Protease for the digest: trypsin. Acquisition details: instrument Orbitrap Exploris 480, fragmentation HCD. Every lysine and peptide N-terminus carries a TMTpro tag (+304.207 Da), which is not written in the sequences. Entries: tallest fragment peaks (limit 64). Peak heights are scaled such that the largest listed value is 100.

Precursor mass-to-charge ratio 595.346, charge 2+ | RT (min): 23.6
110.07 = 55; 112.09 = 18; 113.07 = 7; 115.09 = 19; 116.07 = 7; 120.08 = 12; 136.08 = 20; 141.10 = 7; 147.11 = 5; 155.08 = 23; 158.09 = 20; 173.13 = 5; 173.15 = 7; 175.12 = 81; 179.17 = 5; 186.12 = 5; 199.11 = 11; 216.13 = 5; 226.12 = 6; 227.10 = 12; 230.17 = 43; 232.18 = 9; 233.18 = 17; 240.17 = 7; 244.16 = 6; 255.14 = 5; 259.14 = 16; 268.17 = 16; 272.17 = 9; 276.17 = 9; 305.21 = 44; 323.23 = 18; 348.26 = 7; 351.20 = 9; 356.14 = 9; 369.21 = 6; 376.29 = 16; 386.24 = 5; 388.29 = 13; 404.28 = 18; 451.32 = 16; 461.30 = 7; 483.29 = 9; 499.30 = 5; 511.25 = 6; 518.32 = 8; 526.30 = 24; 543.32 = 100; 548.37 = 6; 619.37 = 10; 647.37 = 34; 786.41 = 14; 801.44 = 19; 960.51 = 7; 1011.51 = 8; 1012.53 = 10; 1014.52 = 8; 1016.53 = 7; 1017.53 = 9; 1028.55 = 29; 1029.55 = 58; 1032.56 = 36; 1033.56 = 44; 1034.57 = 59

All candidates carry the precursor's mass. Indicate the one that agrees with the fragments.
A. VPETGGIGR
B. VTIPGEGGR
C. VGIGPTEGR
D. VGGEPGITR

Candidate D. Number of matched b and y ions: 3 for A, 3 for B, 4 for C and 9 for D.

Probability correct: 0.99
Peaks accounted for: 175.12 = y1 +R, 276.17 = y2 +T, 543.32 = y5 +PGI, 786.41 = y8 +GGE, 404.28 = b1 +V, 461.30 = b2 +G, 518.32 = b3 +G, 647.37 = b4 +E, 801.44 = b6 +PG, 158.09 = y1-NH3, 259.14 = y2-NH3, 526.30 = y5-NH3, 376.29 = a1, 619.37 = a4, 268.17 = int(PGI), 369.21 = int(PGIT), 112.09 = immonium R-NH3, 305.21 = tag ion